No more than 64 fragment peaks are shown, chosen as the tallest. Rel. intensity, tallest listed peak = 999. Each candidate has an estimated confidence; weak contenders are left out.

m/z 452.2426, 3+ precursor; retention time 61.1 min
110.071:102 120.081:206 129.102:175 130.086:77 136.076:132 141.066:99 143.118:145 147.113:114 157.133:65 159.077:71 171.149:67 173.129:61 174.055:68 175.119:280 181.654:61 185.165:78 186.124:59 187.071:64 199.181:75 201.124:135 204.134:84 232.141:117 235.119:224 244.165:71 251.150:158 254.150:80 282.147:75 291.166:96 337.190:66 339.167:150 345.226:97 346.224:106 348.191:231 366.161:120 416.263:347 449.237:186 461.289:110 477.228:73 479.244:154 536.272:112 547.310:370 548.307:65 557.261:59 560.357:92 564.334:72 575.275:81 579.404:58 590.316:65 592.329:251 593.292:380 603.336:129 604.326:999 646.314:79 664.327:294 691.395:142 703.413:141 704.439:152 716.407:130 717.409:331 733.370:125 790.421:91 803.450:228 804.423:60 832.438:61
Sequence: MPHLLVAGSTGSGK
Estimated probability: 99%
Alternatives: none
Elemental formula: C58H99N17O18S | Mass error: -1.1 ppm | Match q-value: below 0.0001 | Protein's organism: Mycobacterium tuberculosis | Order not shown by the fragments: M1-H3
Assignments:
y1	147.113
y2	204.134
y3	291.166
y4	348.191
y5	449.237
y6	536.272
y7	593.292
y8	664.327
b3	366.161
b4	479.244
b5	592.329
b6	691.395
y1-H2O	129.102
y1-NH3	130.086
y2-H2O	186.124
y7-H2O	575.275
y8-H2O	646.314
y13-H2O++	603.336
a5	564.334
int. PHLL	461.289
int. PHLLV	560.357
immonium H	110.071

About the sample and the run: The biological source of the sample is Mycobacterium tuberculosis H37Rv. Protease used: trypsin. Data were collected on Orbitrap Eclipse.